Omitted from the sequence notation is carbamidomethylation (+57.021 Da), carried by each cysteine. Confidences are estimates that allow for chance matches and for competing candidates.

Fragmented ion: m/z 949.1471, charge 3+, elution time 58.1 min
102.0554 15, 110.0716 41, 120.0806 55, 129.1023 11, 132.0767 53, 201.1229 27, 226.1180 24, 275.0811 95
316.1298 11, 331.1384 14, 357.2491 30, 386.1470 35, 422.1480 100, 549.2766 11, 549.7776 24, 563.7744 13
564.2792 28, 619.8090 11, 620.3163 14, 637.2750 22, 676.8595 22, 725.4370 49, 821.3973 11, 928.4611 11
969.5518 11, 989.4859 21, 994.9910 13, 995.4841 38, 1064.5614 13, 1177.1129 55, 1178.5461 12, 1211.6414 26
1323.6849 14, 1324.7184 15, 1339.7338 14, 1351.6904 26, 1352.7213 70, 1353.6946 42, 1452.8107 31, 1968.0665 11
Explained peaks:
357.2491  y3
725.4370  y6
969.5518  y8
1339.7338  y11
1452.8107  y12
1968.0665  y17
1064.5614  y18 2+
1177.1129  y20 2+
275.0811  b2
422.1480  b3
129.1023  y1-H2O
226.1180  int PQ
386.1470  int PQC
102.0554  E immonium
120.0806  F immonium
Match: NCFAPQCPAYAIIQELMLPRDPIK
Probability: 90%
PTMs: only the fixed ones; Precursor error: +2.4 ppm; Share of listed intensity explained: 48%; Species: Homo sapiens; Measured neutral mass: 2844.419 Da; Residues the ladder does not order: N1-C2, P5-Q6, P8-I12, Q14-L16, M17-L18, P19-D21, P22-K24

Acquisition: The material is from Homo sapiens. Proteins were proteolysed with trypsin. Fragmentation type: HCD.